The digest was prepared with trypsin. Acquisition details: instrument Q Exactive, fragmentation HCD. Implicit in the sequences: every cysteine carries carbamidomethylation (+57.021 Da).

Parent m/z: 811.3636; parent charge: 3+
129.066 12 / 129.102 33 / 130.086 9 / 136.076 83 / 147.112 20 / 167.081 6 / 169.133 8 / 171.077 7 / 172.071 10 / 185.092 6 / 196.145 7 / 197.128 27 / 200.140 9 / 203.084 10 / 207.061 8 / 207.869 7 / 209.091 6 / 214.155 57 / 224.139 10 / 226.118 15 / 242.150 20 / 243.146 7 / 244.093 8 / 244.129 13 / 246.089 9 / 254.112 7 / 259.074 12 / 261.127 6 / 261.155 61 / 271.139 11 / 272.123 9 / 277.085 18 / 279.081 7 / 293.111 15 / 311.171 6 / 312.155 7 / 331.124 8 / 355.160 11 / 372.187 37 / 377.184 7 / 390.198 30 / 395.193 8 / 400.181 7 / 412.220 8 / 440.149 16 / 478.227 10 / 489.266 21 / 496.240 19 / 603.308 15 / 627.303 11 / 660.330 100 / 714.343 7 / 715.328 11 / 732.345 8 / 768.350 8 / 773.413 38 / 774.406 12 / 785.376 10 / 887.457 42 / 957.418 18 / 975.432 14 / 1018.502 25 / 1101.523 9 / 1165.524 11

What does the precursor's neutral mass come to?
2431.069 Da, where the mass equals 3 times (m/z − 1.00728).

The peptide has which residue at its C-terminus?
K = lysine.

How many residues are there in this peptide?
22 residues in total.

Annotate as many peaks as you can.
int. AG (129.066), y1-H2O (129.102), y1-NH3 (130.086), Y immonium (136.076), y1 (147.112), int. GN (172.071), a2 (214.155), b2-H2O (224.139), b2 (242.150), y2-H2O (243.146), int. EN (244.093), y2-NH3 (244.129), int. MN (246.089), int. EM(+15.99)-H2O (259.074), y2 (261.155), int. GNV (271.139), int. EM(+15.99) (277.085), int. M(+15.99)M (279.081), int. YE (293.111), b3-H2O (311.171), b3-NH3 (312.155), int. SAGD (331.124), y3-H2O (372.187), y3 (390.198), int. GNVE (400.181), b4-H2O (412.220), int. YEM(+15.99) (440.149), y4 (489.266), y5 (603.308), b6-H2O (627.303), y6 (660.330), b7-H2O (714.343), b7-NH3 (715.328), b7 (732.345), y7 (773.413), b8-H2O (785.376), y8 (887.457), b10-H2O (957.418), b10 (975.432), y9 (1018.502), y10 (1165.524)

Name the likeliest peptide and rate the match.
QISTTNSAGDYEM(+15.99)MNIGNVENK 95%

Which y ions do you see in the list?
y1, y2, y3, y4, y5, y6, y7, y8, y9 and y10.

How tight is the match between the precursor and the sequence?
The calculated m/z comes out at 811.3617, for an error of +2.4 ppm.

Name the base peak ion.
m/z 660.330 corresponds to y6, i.e. the last 6 residues (GNVENK), charge 1+.